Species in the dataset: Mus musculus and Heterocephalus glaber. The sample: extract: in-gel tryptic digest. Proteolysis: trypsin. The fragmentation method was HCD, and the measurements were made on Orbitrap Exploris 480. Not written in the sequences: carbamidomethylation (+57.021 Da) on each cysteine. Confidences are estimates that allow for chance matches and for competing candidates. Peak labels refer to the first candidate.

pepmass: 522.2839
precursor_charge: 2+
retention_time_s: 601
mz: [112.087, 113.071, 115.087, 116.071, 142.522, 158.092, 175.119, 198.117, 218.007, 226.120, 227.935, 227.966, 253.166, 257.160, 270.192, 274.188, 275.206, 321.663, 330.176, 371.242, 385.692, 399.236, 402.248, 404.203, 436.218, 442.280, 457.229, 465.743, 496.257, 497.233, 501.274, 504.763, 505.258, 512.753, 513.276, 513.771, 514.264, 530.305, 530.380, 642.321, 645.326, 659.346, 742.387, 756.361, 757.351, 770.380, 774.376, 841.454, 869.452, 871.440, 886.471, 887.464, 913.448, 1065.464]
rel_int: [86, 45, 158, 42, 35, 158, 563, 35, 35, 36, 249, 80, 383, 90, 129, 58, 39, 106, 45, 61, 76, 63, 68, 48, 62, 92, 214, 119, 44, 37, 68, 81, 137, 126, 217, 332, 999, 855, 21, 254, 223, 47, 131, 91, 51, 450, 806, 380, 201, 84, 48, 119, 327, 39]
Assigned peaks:
y1 +R	175.119
y2 +V	274.188
y3 +Q	402.248
y4 +Q	530.305
y5 +D	645.326
y6 +E	774.376
y7^2 +R	465.743
b2 +LR	270.192
b3 +E	399.236
b4 +D	514.264
b5 +Q	642.321
b5^2	321.663
b6 +Q	770.380
b6^2	385.692
b7 +V	869.452
y1-NH3	158.092
y2-NH3	257.160
y6-H2O	756.361
y6-NH3	757.351
y7-NH3	913.448
y7-NH3^2	457.229
b2-NH3	253.166
b4-H2O	496.257
b4-NH3	497.233
a3	371.242
a6	742.387
a7	841.454
precursor-H2O^2	513.276
precursor-NH3^2	513.771
R-NH3 immonium	112.087
Match: LREDQQVR 0.99
PTMs: none | Matched intensity: 81% | Bond coverage: 7 of 7 | Measured neutral mass: 1042.553 Da